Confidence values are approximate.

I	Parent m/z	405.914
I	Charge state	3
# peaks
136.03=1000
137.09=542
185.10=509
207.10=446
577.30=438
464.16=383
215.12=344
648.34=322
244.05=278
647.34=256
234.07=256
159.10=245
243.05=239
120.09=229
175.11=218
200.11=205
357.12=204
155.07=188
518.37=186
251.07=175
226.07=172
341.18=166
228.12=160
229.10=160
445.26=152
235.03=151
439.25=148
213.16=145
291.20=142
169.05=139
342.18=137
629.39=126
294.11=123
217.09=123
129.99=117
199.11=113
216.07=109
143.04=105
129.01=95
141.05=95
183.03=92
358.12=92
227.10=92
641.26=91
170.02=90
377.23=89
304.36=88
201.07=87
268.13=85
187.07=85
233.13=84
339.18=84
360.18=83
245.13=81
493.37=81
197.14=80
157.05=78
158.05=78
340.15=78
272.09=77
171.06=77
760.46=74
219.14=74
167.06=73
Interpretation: no peptide assigned

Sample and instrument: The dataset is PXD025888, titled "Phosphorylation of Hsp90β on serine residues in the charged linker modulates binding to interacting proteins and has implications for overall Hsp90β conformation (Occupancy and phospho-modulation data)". The material is from Homo sapiens. Note that the instrument was Orbitrap Fusion. Fragment tolerance: 0.5 m/z.